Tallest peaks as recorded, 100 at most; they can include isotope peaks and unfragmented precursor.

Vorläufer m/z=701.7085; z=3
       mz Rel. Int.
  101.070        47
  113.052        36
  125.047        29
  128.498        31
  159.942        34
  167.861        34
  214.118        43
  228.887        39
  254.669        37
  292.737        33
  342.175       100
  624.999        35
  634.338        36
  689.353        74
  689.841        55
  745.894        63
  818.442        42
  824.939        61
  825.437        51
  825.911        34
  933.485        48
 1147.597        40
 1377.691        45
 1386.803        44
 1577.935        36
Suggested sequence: VNQIGTLTETLDAIEMAKR [0.99]
Mods: none
Monoisotopic mass: 2102.1042 Da
Share of listed intensity explained: 58%
Backbone bonds with an ion: 9 of 18
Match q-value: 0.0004
Observed mass: 2102.104 Da
Identified fragments: 342.175 b3, 689.353 y12²⁺, 745.894 y13²⁺, 824.939 y15²⁺, 825.437 y15²⁺ M+1, 933.485 y8, 101.070 imm(Q), 1377.691 y12, 214.118 b2, 818.442 y7, 1147.597 y10, 634.338 y5

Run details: This one is from Eubacterium maltosivorans. Eubacterium maltosivorans, a human gut bacterium, was grown on different quaternary amines (carnitine, choline, betaine) and a further condition to identify proteins such as trimethylamine methyltransferases and bacterial microcompartment proteins involved in their degradation. Each condition was done in two biological replicates and analysed by shotgun proteomics. Sample details: material: cells; medium: basal medium with 2.5 g/L peptone and 2.5 g/L yeast extract; treatment: betaine; dose: 20 mM; time: late exponential phase. enzyme=trypsin. Spectra were recorded on Orbitrap Exploris 480 using HCD fragmentation.